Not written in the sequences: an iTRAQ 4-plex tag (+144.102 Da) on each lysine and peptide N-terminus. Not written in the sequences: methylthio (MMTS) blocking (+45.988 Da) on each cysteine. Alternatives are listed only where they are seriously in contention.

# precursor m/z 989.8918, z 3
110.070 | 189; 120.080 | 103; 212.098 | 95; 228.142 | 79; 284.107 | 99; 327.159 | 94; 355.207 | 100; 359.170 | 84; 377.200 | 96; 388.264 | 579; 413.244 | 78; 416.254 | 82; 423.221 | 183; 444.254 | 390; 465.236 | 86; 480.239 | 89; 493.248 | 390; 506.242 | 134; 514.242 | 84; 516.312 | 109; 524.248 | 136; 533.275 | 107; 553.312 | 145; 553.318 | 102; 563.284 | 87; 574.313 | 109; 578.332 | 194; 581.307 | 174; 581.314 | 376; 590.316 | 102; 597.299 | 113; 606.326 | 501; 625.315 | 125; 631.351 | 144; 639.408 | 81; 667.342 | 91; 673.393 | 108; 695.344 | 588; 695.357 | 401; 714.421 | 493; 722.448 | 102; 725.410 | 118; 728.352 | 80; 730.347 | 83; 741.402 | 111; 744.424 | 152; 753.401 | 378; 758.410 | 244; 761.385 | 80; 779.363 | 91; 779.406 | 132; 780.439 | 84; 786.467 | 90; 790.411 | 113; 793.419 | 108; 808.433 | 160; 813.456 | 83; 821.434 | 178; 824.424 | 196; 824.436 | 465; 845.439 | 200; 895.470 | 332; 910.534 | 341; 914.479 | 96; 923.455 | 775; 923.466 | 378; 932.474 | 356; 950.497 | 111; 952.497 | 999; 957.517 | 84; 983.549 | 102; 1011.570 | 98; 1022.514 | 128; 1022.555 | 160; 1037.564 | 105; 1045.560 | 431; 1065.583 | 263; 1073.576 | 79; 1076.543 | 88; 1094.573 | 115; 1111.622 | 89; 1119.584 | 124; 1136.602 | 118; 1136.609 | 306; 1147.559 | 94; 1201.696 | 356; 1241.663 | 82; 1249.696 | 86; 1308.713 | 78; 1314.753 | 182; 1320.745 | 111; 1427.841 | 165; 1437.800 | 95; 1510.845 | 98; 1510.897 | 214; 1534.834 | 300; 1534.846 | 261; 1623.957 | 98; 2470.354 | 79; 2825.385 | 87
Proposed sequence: YANIFAAGIAIAIPPVETTPVPTGAPK
Reliability: confident
Alternatives: nothing close
Formula: C134[13C]6H223N31[15N]2O37 | Calculated mass: 2966.6725 Da | Precursor mass error: -6.4 ppm | Share of listed intensity explained: 34% | Backbone bonds with an ion: 18 of 26 | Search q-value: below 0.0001 | From protein: Sulfide-quinone reductase (AFE_1792, B7JBP8) | Location: 294-320 | Neutral mass: 2966.654 Da | Order not fixed by the main ion series: Y1-N3, P15-V16, E17-T18, P20-V21, P22-T23, G24-A25, P26-K27
Peak annotations: Imm-F (120.080); y2 (388.264); internal PPVE (423.221); b3 (493.248); y4 (516.312); b4 (606.326); internal PPVETT (625.315); y6 (714.421); b5 (753.401); b6 (824.436); b7 (895.470); y8 (910.534); b8 (952.497); y9 (1011.570); b9 (1065.583); b10-NH3 (1119.584); b10 (1136.609); y11 (1241.663); b11 (1249.696); b12 (1320.745); y13 (1437.800); y14 (1534.846)

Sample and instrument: The sample was sourced from Acidithiobacillus ferrooxidans ATCC 53993. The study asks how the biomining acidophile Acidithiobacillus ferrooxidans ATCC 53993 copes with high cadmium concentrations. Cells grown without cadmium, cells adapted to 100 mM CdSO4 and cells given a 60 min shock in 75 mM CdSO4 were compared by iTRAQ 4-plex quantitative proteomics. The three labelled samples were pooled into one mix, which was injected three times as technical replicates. Experimental condition: strain: ATCC 53993; material: cells; itraq mix: control (114), adapted to 100 mM CdSO4 (115), 60 min shock in 75 mM CdSO4 (116). Digestion was done with trypsin. Recorded on TripleTOF 5600.